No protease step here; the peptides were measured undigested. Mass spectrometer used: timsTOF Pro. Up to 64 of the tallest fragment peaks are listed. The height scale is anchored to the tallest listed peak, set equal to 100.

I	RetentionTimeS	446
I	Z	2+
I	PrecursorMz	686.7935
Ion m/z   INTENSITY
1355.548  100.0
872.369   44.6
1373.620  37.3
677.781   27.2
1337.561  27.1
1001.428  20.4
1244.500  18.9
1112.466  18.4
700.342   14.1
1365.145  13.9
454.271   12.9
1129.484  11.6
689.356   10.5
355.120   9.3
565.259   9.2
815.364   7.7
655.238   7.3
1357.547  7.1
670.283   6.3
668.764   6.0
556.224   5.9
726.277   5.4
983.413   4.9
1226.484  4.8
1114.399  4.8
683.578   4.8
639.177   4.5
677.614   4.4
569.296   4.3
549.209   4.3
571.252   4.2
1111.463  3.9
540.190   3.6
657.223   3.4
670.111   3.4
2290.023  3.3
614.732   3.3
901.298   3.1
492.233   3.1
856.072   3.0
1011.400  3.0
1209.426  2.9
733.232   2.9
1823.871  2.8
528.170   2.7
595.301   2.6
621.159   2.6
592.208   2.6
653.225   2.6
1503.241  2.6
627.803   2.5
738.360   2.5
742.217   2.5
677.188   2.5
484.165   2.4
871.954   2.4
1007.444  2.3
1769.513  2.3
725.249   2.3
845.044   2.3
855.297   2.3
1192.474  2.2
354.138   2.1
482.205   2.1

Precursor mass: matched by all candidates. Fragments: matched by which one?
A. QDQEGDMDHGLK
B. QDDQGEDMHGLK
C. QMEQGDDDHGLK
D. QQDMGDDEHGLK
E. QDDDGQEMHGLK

A (QDQEGDMDHGLK).

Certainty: 99%
Peak identities: 454.271 y4, 569.296 y5, 700.342 y6, 815.364 y7, 872.369 y8, 1001.428 y9, 1129.484 y10, 565.259 y10++, 1244.500 y11, 1226.484 b11, 983.413 y9-H2O, 1111.463 y10-H2O, 1112.466 y10-NH3, 354.138 b3-H2O, 355.120 b3-NH3, 484.165 b4-NH3, 540.190 b5-H2O, 655.238 b6-H2O, 901.298 b8-H2O, 1209.426 b11-NH3, 677.781 parent-H2O++